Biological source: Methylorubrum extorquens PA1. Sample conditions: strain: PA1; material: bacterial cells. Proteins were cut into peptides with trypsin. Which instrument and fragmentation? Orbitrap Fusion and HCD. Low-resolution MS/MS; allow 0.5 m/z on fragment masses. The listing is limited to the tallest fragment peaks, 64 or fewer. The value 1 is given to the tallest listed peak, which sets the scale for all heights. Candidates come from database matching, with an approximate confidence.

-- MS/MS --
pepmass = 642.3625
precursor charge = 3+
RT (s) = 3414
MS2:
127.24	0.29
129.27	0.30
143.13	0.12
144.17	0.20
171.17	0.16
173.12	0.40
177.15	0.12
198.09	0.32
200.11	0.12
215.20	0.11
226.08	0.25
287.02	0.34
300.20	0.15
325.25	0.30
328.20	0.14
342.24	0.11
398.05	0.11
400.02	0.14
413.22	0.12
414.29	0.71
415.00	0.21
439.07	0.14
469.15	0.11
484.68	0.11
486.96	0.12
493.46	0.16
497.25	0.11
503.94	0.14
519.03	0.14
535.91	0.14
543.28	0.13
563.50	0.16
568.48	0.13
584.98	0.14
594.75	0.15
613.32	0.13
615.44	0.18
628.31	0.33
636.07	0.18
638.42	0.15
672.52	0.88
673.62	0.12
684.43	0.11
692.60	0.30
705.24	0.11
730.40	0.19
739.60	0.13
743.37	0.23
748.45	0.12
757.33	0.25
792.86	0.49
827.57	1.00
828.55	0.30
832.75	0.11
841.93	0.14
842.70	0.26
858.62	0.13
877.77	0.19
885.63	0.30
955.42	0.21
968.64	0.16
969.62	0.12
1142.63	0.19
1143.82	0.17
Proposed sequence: [+43.0058]-KAVAELKSDIPDVQAGIK
ID confidence: possible, 40%
Could also be: K[+43.0058]AVAELKSDIPDVQAGIK (unlikely, 30%)
Neutral mass: 1924.066 Da
Ions assigned, taking the likeliest candidate:
129.27 → y_1-18
144.17 → a_1
215.20 → a_2
226.08 → b_2-17
300.20 → y_3-17
325.25 → b_3-17
328.20 → b_6^2
342.24 → b_3
413.22 → b_4
414.29 → y_8^2
493.46 → b_9^2
615.44 → y_6
636.07 → y_12^2
638.42 → b_6-17
692.60 → y_13^2
730.40 → y_7
757.33 → y_14^2
792.86 → y_15^2
827.57 → y_8
828.55 → y_8 iso1
841.93 → y_16^2
877.77 → y_17^2
1142.63 → y_11
1143.82 → y_11 iso1